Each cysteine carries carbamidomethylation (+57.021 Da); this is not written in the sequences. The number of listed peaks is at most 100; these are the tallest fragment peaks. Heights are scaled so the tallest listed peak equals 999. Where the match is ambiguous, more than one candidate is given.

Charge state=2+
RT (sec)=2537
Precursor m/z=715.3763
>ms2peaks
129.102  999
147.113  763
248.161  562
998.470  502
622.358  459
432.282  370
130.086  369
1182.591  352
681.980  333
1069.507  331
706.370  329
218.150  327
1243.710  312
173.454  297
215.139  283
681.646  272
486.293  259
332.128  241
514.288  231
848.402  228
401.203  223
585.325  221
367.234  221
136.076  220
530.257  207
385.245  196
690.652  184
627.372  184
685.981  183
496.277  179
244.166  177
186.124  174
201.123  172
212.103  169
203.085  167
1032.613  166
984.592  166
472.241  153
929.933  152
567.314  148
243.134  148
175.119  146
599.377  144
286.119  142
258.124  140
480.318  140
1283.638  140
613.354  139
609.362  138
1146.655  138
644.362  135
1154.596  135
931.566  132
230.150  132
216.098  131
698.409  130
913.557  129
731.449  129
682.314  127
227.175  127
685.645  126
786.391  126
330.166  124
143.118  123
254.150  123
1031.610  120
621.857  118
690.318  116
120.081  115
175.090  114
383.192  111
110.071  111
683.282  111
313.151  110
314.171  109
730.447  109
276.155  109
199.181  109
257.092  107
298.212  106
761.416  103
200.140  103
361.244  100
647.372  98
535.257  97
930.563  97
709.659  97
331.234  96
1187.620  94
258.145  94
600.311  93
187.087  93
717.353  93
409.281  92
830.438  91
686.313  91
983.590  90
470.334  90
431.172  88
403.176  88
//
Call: ELSNRWPDALTK
Estimated confidence: 0.99
Next best: none found
Modified residues: none | Calculated mass: 1428.7361 Da | Mass error: +1.3 ppm | Cleavages seen: 8 of 11 | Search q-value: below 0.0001 | Protein match: Thoeris protein ThsB TIR-like domain-containing protein (SMUL_1274, A0AA86DZ89) | Location: 121-132 | Organism: Sulfurospirillum multivorans | Order not shown by the fragments: E1-L2, N4-R5, P7-D8
Peak identities: 129.102 y_1-H2O, 147.113 y_1, 248.161 y_2, 998.470 b_8, 432.282 y_4, 130.086 y_1-NH3, 1182.591 b_10, 1069.507 b_9, 706.370 precursor-H2O++, 215.139 a_2, 401.203 int. DALT, 243.134 b_2, 1283.638 b_11, 644.362 y_6, 1154.596 a_10, 230.150 y_2-H2O, 786.391 b_6, 330.166 b_3, 314.171 y_6-NH3++, 361.244 y_3, 535.257 b_9++, 1187.620 y_10, 600.311 b_5, 830.438 y_7

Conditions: Species listed for the study: Sulfurospirillum multivorans and Sulfurospirillum cavolei NBRC 109482. Recorded for this sample: material: cells; extract: crude extract, short SDS gel cleanup. Digested with trypsin. Note that the data were acquired on Orbitrap Fusion with HCD fragmentation.